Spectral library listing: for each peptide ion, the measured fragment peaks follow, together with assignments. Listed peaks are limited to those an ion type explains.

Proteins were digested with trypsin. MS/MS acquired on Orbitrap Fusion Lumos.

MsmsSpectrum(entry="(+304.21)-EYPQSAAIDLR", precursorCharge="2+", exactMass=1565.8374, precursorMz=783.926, mz=[1279.649, 1133.591, 1051.543, 970.532, 597.321, 569.327, 434.257, 403.231, 305.216, 288.203, 271.177, 175.119], intensity=[23.0, 16.3, 5.7, 26.0, 22.7, 11.1, 24.3, 5.2, 4.6, 100.0, 6.0, 18.4], annotation=["b9+", "y10+", "b7+", "y9+", "b2+", "a2+", "b1+", "y3+", "intact tag", "y2+", "y2-NH3+", "y1+"])
Confidence in the match: almost certain

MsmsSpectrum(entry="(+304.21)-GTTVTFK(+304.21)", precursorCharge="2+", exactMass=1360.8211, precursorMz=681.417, mz=[1000.598, 911.515, 899.554, 798.507, 764.446, 699.435, 672.411, 663.399, 645.387, 635.403, 598.388, 564.329, 463.282, 451.320, 362.236, 305.214], intensity=[12.3, 27.5, 30.9, 32.6, 72.4, 100.0, 26.1, 79.3, 14.2, 25.1, 46.8, 60.9, 33.9, 89.2, 29.1, 30.3], annotation=["y6+", "b6+", "y5+", "y4+", "b5+", "y3+", "p-H2O++", "b4+", "b4-H2O+", "a4+", "y2+", "b3+", "b2+", "y1+", "b1+", "intact tag"])
Confidence in the match: almost certain

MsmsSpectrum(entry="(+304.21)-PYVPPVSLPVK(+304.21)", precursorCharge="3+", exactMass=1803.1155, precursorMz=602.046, mz=[957.565, 847.561, 664.397, 647.440, 636.402, 570.870, 565.330, 550.386, 537.334, 451.319, 381.210, 324.223, 305.214, 294.181, 284.160, 266.149], intensity=[2.3, 3.9, 100.0, 58.3, 18.9, 5.0, 35.8, 16.8, 4.7, 32.7, 6.1, 10.3, 4.0, 8.6, 3.5, 3.5], annotation=["b6+", "y5+", "b3+", "y3+", "a3+", "y8++", "b2+", "y2+", "a2+", "y1+", "PPVS internal", "y3++", "intact tag", "VPP internal", "PVS internal", "PVS-H2O internal"])
Confidence in the match: almost certain

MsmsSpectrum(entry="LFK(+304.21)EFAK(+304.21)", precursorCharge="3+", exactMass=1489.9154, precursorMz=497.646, mz=[822.503, 798.467, 709.418, 693.459, 669.426, 615.889, 522.357, 451.319, 305.214, 261.160, 233.164, 120.081], intensity=[12.7, 10.7, 23.5, 8.1, 29.6, 10.5, 100.0, 80.2, 43.4, 8.8, 50.6, 53.4], annotation=["b4+", "y4+", "FK(+304.21)E internal", "b3+", "y3+", "y5++", "y2+", "y1+", "intact tag", "b2+", "a2+", "immonium F"])
Confidence in the match: almost certain